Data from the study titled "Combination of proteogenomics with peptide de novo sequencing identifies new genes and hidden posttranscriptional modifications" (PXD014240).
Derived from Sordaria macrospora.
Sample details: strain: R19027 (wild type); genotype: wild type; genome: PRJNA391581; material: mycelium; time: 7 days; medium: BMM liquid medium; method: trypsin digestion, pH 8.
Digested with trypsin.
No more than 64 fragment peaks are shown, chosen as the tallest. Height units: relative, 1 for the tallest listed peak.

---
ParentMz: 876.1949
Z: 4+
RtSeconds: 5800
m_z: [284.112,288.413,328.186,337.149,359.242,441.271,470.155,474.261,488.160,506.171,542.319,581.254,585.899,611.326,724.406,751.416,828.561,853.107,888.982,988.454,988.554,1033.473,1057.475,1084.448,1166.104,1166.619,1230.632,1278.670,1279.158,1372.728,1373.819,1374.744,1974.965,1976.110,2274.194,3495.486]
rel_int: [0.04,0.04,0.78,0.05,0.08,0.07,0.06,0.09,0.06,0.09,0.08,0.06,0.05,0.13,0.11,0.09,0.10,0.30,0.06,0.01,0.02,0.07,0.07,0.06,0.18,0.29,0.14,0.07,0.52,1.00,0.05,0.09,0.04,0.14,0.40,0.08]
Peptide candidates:
  DVIITDSSDPEGPAESLFQKPYFQLLHDALR, 0.90
Mods: none; Formula: C158H241N39O51; Calculated monoisotopic mass: 3500.7464 Da; Precursor error: +1.2 ppm; Cleavages seen: 10 of 30; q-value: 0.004; Source protein: PABS domain-containing protein (SMACR_06606, A0A8S8ZQ55); Protein's organism: Sordaria macrospora; Order not shown by the fragments: D1-I3, D6-D9, P10-E15, S16-K20, P21-L25, A29-R31
Interpreted peaks:
359.242: y3
474.261: y4
611.326: y5
724.406: y6
1372.728: y11
1976.110: y16
988.554: y16++
1278.670: y22++
328.186: b3
441.271: b4
542.319: b5
581.254: int(PEGPAE)